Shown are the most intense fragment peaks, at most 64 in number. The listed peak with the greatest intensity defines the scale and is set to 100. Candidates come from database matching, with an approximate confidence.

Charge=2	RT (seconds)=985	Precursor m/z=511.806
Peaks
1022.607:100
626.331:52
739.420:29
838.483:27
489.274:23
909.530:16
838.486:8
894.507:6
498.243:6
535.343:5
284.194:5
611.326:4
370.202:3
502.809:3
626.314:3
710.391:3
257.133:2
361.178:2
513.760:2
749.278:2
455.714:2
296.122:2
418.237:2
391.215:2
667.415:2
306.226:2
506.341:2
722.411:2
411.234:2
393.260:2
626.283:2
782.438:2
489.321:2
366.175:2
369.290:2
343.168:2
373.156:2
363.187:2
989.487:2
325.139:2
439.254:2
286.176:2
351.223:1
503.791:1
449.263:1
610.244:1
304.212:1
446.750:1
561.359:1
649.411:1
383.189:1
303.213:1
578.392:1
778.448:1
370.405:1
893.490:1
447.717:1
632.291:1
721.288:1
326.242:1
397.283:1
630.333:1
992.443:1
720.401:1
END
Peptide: LAVIHADRK
How sure: 99%
Also possible: none found
Elemental formula: C45H79N15O12
Calculated mass: 1021.6033 Da
Intensity explained: 66%
Bonds covered: 7 of 8
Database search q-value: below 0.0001
Measured neutral mass: 1021.597 Da
Termini: one end was not made by the enzyme
Order not fixed by the main ion series: R8-K9
Peak assignments:
b3: 284.194
y2: 303.213
b4: 397.283
y7-NH3++: 411.234
y3: 418.237
y8-NH3++: 446.750
y4: 489.274
precursor-H2O++: 502.809
y5: 626.331
b7: 720.401
y6: 739.420
y7: 838.486
y8: 909.530
precursor: 1022.607

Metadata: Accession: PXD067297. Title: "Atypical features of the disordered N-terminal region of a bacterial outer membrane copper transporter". The sample is from Caulobacter vibrioides NA1000. Recorded for this sample: strain: NA1000; medium: PYE. The digesting enzyme was trypsin. The mass spectrometer was timsTOF Pro.